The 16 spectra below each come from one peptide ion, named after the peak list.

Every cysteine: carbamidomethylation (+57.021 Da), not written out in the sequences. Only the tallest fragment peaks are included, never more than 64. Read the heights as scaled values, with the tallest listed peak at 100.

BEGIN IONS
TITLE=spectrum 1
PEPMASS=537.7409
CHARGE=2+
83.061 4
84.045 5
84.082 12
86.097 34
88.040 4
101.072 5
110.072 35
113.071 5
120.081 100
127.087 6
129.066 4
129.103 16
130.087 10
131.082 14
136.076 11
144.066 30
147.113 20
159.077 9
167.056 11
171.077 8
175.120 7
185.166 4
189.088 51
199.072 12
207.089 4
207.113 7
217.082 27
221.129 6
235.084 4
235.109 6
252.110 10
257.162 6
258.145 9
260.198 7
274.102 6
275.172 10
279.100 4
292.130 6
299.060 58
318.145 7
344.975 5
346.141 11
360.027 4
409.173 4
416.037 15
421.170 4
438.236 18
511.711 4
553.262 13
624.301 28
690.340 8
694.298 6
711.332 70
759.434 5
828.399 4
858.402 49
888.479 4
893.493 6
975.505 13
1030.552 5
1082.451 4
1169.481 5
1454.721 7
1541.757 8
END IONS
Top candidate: DTFSADYQK 0.99
Fragment assignments:
F immonium 120.081
y6 711.332
a2 189.088
y7 858.402
y5 624.301
b2 217.082
y1 147.113
y3 438.236
y1-18 129.103
int SA-28 131.082
y4 553.262
b2-18 199.072
K-17 immonium 84.082
b3-18 346.141
Y immonium 136.076
y1-17 130.087
y2 275.172
int SA 159.077
y2-17 258.145
int FS-28 207.113
int YQ 292.130
int SAD 274.102
int FS 235.109
y2-18 257.162
Q-17 immonium 84.045
Q immonium 101.072
int FSAD 421.170
a1 88.040
int DY 279.100

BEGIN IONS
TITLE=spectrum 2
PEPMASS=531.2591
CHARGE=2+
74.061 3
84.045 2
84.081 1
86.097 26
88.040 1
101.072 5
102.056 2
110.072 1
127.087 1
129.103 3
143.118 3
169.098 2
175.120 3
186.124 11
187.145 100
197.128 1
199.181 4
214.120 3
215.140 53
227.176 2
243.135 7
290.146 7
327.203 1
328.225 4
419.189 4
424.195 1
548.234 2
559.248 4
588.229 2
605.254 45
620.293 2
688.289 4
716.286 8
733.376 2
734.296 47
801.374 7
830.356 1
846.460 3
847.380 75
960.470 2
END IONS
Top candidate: TLDEDEIAR 0.85
Fragment assignments:
a2 187.145
y7 847.380
b2 215.140
L/I immonium 86.097
int EI 243.135
y1 175.120
a1 74.061
y8 960.470
E immonium 102.056
E-18 immonium 84.045
D immonium 88.040
y7-17 830.356
y7(2+) 424.195
b2-18 197.128

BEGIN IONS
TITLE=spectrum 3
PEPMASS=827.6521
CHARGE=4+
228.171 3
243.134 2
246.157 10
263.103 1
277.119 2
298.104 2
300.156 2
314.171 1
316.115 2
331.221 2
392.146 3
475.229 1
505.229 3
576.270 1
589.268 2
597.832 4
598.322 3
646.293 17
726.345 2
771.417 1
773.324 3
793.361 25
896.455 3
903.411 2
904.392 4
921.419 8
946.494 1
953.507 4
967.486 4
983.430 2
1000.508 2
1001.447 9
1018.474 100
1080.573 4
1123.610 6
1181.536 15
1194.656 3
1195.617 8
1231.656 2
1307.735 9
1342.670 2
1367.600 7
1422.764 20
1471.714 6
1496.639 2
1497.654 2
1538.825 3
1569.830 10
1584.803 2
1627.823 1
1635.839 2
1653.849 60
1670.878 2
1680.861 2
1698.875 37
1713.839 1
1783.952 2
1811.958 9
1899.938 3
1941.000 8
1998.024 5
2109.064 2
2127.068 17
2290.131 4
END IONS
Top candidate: VKPIRDEDGLAIDFEIEGEYPQFGNNDAR 0.99
Fragment assignments:
y9 1018.474
b15 1698.875
y7 793.361
b13 1422.764
y6 646.293
b19 2127.068
y10 1181.536
b14 1569.830
y2 246.157
b12 1307.735
b16 1811.958
y9-17 1001.447
y8 921.419
b17 1941.000
y12 1367.600
b10 1123.610
b18 1998.024
b20 2290.131
b11(2+) 597.832
b8 953.507
y8-17 904.392
b11 1194.656
int DFE 392.146
int IDFE 505.229
b2 228.171
int PIRDED 726.345
int FE 277.119
y5 589.268
b19-18 2109.064
int EI 243.134
y8-18 903.411
a16 1783.952
int AID 300.156
int EGE-18 298.104
y13 M+1 1497.654
int EGE 316.115
b15-18 1680.861
a15 1670.878
y13 1496.639
int DF 263.103
y4 475.229

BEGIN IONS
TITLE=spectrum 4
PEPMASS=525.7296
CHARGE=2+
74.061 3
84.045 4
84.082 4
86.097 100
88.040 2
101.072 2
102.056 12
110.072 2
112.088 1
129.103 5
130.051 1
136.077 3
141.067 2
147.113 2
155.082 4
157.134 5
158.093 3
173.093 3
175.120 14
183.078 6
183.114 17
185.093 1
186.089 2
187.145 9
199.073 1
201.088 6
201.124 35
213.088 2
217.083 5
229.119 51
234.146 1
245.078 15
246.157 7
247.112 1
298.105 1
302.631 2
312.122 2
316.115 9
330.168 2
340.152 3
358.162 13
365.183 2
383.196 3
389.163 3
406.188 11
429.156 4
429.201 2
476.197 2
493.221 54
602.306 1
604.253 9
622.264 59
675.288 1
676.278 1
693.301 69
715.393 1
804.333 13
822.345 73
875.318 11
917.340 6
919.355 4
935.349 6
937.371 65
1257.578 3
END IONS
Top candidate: LDEAESCAR 0.99
Fragment assignments:
L/I immonium 86.097
y7 822.345
y6 693.301
y8 937.371
y5 622.264
y4 493.221
b2 229.119
a2 201.124
int DE 245.078
y1 175.120
y7-18 804.333
b3 358.162
E immonium 102.056
y3 406.188
int DEA 316.115
y5-18 604.253
y2 246.157
int EA 201.088
int EA-18 183.078
int ES 217.083
E-18 immonium 84.045
y8-18 919.355
b3-18 340.152
y1-17 158.093
int EA-28 173.093
y3-17 389.163
b4 429.201
D immonium 88.040
a3 330.168
y4-17 476.197
y5-18(2+) 302.631
y6-17 676.278
y4(2+) 247.112
y6-18 675.288
int DEA-18 298.105
R-17 immonium 112.088
int ES-18 199.073

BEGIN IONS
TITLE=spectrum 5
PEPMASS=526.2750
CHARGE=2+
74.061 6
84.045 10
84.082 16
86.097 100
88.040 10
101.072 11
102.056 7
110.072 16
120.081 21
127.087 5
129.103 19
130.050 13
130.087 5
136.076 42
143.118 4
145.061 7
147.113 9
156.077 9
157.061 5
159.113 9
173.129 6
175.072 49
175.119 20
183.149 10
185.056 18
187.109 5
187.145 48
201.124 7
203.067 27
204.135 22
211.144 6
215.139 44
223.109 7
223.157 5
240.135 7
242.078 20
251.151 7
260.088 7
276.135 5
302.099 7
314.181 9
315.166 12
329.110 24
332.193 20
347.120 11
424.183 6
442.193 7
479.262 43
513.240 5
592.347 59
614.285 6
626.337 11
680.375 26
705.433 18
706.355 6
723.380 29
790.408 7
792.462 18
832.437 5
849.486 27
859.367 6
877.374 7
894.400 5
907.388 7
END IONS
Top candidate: DSGSILFQGK 0.99
Fragment assignments:
L/I immonium 86.097
y5 592.347
a2 175.072
y4 479.262
b2 203.067
y8 849.486
b4-18 329.110
y2 204.135
F immonium 120.081
b3-18 242.078
y3 332.193
y1-18 129.103
b2-18 185.056
y6 705.433
y7 792.462
K-17 immonium 84.082
y3-17 315.166
Q immonium 101.072
b4 347.120
a1 88.040
Q-17 immonium 84.045
y1 147.113
y3-18 314.181
b5-18 442.193
int SI 201.124
int SG 145.061
b3 260.088
int SI-28 173.129
y1-17 130.087
y2-17 187.109
int FQ 276.135

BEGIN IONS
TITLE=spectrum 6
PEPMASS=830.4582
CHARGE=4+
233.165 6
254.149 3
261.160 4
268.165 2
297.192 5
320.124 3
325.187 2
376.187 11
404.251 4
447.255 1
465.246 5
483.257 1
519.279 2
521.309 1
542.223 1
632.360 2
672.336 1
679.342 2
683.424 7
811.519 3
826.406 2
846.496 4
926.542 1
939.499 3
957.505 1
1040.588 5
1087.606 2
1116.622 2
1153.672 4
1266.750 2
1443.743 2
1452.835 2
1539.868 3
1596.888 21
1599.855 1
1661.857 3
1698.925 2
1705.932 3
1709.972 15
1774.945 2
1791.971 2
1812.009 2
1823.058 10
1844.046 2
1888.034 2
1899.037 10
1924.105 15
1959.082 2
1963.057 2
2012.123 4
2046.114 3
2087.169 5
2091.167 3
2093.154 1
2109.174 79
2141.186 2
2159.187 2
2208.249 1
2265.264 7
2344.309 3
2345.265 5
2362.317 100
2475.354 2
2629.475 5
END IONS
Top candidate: FIDVGTGPGLPGVPLSIVRPESHFTLLDSLGK 0.99
Fragment assignments:
y22 2362.317
y19 2109.174
b3 376.187
y17 1899.037
y21 2265.264
a2 233.165
y25 2629.475
y18 2012.123
y4 404.251
y8 846.496
b2 261.160
int PGV 254.149
b10-18 939.499
y22-18 2344.309
y19-18 2091.167
int PGL 268.165
y5 519.279
b9-18 826.406
y6 632.360
int GPGL 325.187
y16 1812.009
y13 1443.743
y15 1698.925
int PGLPGV 521.309
b7-18 672.336
y14 1599.855
y20 2208.249
b10 957.505

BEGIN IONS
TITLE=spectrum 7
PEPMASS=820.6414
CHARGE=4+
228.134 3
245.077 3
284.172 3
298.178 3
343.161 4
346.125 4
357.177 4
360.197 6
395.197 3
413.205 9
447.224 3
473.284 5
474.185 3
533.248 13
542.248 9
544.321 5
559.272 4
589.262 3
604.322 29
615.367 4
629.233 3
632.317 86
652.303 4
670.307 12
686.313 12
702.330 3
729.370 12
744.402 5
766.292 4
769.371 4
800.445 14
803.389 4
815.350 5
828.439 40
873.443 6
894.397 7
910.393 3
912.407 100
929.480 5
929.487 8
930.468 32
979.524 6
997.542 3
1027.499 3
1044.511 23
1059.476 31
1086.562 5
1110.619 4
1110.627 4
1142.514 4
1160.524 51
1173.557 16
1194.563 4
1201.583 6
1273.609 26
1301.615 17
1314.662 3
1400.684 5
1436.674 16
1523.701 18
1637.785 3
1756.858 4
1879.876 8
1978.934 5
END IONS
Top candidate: DRFNVPVTDEQVENLSYITFPEGSEEHK 0.99
Fragment assignments:
y8 912.407
b5 632.317
y10 1160.524
b7 828.439
y9 1059.476
a5 604.322
y11 1273.609
b9 1044.511
y13 1523.701
b11 1301.615
y12 1436.674
b10 1173.557
a7 800.445
b4 533.248
b6 729.370
y6 686.313
int PVTDEQ 670.307
int PVTD 413.205
int PVTDE 542.248
b8 929.487
y16 1879.876
y8-18 894.397
y7 815.350
y17 1978.934
b12 1400.684
b15 1756.858
int TDE 346.125
int VEN 343.161
y10-18 1142.514
int EQV 357.177
int DE 245.077
int QV 228.134
int PVT 298.178
y2 284.172
int TDEQ 474.185

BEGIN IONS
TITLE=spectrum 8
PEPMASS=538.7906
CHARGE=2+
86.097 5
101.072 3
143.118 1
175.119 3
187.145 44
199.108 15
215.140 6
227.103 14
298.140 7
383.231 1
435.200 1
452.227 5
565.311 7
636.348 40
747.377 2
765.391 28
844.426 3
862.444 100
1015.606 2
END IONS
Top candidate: TIPEAINYR 0.99
Fragment assignments:
y7 862.444
a2 187.145
y5 636.348
y6 765.391
int PE-28 199.108
int PE 227.103
y4 565.311
int PEA 298.140
b2 215.140
L/I immonium 86.097
y3 452.227
y7-18 844.426
y1 175.119
y6-18 747.377
y3-17 435.200

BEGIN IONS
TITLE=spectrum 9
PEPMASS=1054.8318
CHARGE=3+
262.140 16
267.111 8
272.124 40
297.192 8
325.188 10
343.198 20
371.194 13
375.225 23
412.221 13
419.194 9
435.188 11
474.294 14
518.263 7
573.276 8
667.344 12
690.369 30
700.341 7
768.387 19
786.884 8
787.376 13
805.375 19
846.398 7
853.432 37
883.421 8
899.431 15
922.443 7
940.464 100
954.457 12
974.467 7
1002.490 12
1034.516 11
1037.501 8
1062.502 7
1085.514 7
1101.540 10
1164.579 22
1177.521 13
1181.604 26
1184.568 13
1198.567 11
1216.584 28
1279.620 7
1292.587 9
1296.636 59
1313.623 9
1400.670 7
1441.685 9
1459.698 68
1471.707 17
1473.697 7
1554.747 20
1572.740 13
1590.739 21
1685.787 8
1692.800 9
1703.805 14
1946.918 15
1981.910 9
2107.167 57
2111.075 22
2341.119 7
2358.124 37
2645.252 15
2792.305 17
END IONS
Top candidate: VDGVFTADPAKDPSATMYDQLSYSEVLDK 0.99
Fragment assignments:
y8 940.464
y12 1459.698
y11 1296.636
b3 272.124
y21 2358.124
y7 853.432
y6 690.369
b12 1216.584
y10 1181.604
y3 375.225
y10-17 1164.579
y13 1590.739
a4 343.198
b16-18 1554.747
b8 805.375
y25 2792.305
b15 1471.707
y2 262.140
y17 1946.918
y24 2645.252
b17 1703.805
y4 474.294
b4 371.194
int DPAK 412.221
int FTAD 435.188
b12-18 1198.567
int DGVF 419.194
y12-18 1441.685
b19 1981.910
b16(2+) 786.884
int PAK 297.192
b17-18 1685.787
b14 1400.670
y21-17 2341.119
y11-17 1279.620
b5 518.263
y14(2+) 846.398

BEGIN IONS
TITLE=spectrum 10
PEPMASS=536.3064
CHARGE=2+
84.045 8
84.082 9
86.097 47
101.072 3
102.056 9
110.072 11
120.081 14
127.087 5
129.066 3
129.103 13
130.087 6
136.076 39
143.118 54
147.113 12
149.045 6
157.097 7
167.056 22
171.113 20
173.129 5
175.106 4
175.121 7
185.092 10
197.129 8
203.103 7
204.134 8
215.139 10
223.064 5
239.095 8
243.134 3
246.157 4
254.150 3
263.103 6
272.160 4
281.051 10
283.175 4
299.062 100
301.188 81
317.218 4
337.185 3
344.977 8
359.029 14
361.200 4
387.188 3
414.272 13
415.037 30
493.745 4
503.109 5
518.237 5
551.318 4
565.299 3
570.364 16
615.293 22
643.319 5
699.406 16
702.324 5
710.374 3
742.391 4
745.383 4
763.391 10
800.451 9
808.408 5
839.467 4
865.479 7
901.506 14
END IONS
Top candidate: GITTEGVLPGK 0.99
Fragment assignments:
y3 301.188
a2 143.118
L/I immonium 86.097
b2 171.113
y6 570.364
y7 699.406
y9 901.506
y1-18 129.103
y4 414.272
y1 147.113
y8 800.451
K-17 immonium 84.082
E immonium 102.056
y2 204.134
E-18 immonium 84.045
y1-17 130.087
b3 272.160
y3-18 283.175
b3-18 254.150
int TEGV 387.188

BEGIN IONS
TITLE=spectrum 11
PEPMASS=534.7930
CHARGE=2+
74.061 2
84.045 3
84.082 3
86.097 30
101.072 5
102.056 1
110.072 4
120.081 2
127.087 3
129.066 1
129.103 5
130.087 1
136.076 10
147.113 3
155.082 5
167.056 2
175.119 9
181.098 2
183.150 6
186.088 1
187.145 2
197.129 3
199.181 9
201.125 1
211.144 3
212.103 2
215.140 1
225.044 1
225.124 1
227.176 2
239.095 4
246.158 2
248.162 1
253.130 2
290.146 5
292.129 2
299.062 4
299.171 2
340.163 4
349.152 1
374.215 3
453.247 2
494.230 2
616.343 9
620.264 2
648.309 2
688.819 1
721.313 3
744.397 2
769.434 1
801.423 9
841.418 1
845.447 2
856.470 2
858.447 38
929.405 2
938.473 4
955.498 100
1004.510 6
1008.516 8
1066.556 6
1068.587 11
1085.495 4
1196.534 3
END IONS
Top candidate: LPGGQLEQAR 0.99
Fragment assignments:
y9 955.498
y8 858.447
L/I immonium 86.097
parent 1068.587
y7 801.423
y5 616.343
y1 175.119
a2 183.150
int PG 155.082
Q immonium 101.072
y9-17 938.473
int PGGQ 340.163
y3 374.215
E-18 immonium 84.045
int PG-28 127.087
b2 211.144
y6 744.397
int PGG 212.103
int GQL 299.171
b5 453.247
y2 246.158
y8-17 841.418
int GQ 186.088
E immonium 102.056

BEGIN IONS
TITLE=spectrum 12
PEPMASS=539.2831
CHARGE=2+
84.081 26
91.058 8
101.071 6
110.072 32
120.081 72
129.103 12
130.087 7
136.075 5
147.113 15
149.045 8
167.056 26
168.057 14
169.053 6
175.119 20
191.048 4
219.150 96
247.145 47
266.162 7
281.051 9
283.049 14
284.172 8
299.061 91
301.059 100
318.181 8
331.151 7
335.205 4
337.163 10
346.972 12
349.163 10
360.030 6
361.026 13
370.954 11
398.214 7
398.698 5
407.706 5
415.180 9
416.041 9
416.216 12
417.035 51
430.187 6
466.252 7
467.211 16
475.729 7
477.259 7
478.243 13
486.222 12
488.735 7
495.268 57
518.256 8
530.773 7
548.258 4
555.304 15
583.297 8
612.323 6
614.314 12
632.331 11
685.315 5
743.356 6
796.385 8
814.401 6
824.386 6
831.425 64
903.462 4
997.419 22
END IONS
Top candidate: FVAQHPNHK 0.99
Fragment assignments:
a2 219.150
F immonium 120.081
y7 831.425
y4 495.268
b2 247.145
H immonium 110.072
K-17 immonium 84.081
y1 147.113
a5 555.304
y4-17 478.243
y1-18 129.103
y7(2+) 416.216
int HPNH 486.222
y5 632.331
int HPN 349.163
int AQH 337.163
y2 284.172
b5 583.297
b3 318.181
parent-17(2+) 530.773
y4-18 477.259
y3 398.214
y1-17 130.087
y2-18 266.162
y7-17 814.401
Q immonium 101.071
y6-17 743.356
y7-17(2+) 407.706

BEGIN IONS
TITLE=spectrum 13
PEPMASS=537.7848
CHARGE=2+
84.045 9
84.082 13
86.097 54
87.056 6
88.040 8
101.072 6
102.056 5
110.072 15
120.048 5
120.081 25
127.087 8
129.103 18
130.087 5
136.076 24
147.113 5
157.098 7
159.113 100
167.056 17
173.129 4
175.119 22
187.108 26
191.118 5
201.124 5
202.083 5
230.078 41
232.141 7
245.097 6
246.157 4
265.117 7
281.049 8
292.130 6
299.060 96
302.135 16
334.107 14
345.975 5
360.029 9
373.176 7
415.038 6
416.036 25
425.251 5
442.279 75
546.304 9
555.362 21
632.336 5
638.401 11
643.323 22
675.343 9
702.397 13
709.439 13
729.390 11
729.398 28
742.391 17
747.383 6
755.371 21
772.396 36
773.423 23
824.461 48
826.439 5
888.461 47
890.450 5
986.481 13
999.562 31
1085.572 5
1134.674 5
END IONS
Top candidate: SVDAM(+15.99)IPIGR 0.99
Fragment assignments:
a2 159.113
y4 442.279
L/I immonium 86.097
y8-64 824.461
y8 888.461
b2 187.108
y1 175.119
y5 555.362
b3 302.135
int DAM(+15.99) 334.107
y6 702.397
y7-64 709.439
y6-64 638.401
D immonium 88.040
y2 232.141
b4 373.176
y4-17 425.251

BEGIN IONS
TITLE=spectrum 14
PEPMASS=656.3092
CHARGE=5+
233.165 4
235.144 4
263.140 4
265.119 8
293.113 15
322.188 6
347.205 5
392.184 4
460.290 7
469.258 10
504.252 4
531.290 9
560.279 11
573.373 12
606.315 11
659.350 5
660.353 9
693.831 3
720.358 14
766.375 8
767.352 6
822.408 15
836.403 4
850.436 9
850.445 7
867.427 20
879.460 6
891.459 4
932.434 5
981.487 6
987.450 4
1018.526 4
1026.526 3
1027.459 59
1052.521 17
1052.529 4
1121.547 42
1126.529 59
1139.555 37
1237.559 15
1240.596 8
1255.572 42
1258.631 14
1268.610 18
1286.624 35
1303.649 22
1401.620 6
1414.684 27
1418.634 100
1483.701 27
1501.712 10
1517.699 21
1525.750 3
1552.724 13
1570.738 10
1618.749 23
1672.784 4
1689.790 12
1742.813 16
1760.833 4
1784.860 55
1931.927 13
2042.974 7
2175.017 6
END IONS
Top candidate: KDLELGGHMASFQSSATVYEVCFNHFFR 0.99
Fragment assignments:
y10 1418.634
y8 1126.529
y7 1027.459
b11-18 1121.547
y9 1255.572
b11 1139.555
b12 1286.624
b13 1414.684
b14-18 1483.701
y12 1618.749
y11 1517.699
y6 867.427
b12-18 1268.610
b10 1052.521
b17-18 1742.813
y9-18 1237.559
int YE 293.113
y5 720.358
a12 1258.631
y13 1689.790
y4 606.315
b15-18 1570.738
y3 469.258
b14 1501.712
int YE-28 265.119
b8 850.445
b9 981.487
y2 322.188
y10-17 1401.620
y15(2+) 932.434
int VY 263.140
int VYE 392.184
y16-18(2+) 987.450
int VY-28 235.144
b17 1760.833

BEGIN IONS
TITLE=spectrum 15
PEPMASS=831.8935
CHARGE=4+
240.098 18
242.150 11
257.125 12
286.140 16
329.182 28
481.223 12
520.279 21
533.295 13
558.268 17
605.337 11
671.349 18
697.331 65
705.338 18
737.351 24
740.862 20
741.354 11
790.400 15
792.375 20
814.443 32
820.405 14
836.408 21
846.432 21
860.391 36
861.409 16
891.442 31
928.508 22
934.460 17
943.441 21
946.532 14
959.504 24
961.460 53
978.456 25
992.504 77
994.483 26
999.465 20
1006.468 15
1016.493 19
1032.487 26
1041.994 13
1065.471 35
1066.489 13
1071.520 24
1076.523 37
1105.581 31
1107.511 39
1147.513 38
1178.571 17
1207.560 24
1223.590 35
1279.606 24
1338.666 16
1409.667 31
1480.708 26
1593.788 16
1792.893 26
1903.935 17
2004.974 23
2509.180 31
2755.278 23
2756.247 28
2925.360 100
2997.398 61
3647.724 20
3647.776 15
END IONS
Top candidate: RPGAEADYTADEQQQALAWFNAASEAEKEK 0.90
Fragment assignments:
y26-18 2925.360
b7 697.331
b11 1147.513
y10 1076.523
b8 860.391
y11 1223.590
y8 891.442
y12 1409.667
int AEK 329.182
b10 1032.487
y13 1480.708
y16 1792.893
b9-18 943.441
y13(2+) 740.862
y18-17(2+) 1016.493
y12(2+) 705.338
y17-17 1903.935
y14 1593.788
y7 820.405
y4 533.295
b9(2+) 481.223
int QQ 257.125

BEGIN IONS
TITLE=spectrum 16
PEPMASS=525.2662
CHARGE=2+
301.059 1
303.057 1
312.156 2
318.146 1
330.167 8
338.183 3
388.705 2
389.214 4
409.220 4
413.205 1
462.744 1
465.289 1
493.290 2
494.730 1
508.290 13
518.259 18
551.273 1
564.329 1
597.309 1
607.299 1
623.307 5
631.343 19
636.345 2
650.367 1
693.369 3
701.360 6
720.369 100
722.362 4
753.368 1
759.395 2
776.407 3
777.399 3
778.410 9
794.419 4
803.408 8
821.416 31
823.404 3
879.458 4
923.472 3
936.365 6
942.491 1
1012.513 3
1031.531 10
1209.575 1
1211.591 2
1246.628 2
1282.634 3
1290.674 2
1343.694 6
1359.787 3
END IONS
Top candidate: DLTPDVSFR 0.99
Fragment assignments:
y6 720.369
y7 821.416
y4 508.290
b3 330.167
y7-18 803.408
y3 409.220
int PDV 312.156
int TPDV 413.205

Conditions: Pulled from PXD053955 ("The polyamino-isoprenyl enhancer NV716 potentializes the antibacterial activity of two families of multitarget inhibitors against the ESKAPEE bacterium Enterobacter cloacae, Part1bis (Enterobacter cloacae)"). Sampled organism(s): Enterobacter cloacae. Protease: trypsin. Acquired on Q Exactive Plus. Note that fragments of known charge are reported as if singly charged.